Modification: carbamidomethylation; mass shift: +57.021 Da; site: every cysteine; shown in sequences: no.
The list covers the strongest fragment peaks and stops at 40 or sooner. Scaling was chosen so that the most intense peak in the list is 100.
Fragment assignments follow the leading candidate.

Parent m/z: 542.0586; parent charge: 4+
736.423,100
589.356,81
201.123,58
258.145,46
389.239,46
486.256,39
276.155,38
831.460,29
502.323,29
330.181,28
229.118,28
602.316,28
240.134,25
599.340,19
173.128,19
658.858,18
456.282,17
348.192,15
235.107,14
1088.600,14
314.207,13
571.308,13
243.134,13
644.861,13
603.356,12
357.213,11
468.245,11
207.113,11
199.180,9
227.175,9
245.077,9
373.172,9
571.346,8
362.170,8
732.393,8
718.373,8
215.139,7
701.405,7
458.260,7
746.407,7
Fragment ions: y2 = 276.155; y3 = 389.239; y4 = 502.323; y5 = 589.356; y6 = 736.423; b2 = 229.118; b3 = 357.213; b4 = 456.282; b5 = 571.308; b6 = 718.373; b7 = 831.460; b9 = 1088.600; b10++ = 602.316; b11++ = 658.858; y2-H2O = 258.145; y5-H2O = 571.346; a2 = 201.123; int(LI-CO) = 199.180; int(FS-CO) = 207.113; int(LE-CO) = 215.139; int(LI) = 227.175; int(FS) = 235.107; int(LE) = 243.134; int(ED) = 245.077; int(SLL) = 314.207; int(IFS-H2O) = 330.181; int(IFS) = 348.192; int(VDF) = 362.170; int(KED) = 373.172; int(IKED) = 486.256
Top candidate: VEKVDFIKEDLIFSLLEK, 0.99
PTMs: none; Elemental formula: C102H165N21O30; Calculated mass: 2164.2031 Da; Intensity explained: 86%; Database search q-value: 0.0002; Protein: Biotin and thiamin synthesis associated (Cthe_0654, A3DD60); Organism: Acetivibrio thermocellus; Neutral mass: 2164.205 Da

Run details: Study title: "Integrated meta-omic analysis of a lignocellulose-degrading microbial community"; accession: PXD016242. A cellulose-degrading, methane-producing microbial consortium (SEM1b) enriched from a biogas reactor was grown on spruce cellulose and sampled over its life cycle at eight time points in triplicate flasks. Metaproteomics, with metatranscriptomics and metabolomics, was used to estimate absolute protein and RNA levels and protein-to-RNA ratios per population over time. Sample conditions: organism: SEM1b microbial consortium (Ruminiclostridium thermocellum, Coprothermobacter proteolyticus, Methanothermobacter thermautotrophicus and others); material: cells from culture; medium: spruce cellulose medium; time: 23 h. Protein digestion was performed with trypsin. The measurements used Q Exactive as the mass spectrometer and HCD for fragmentation.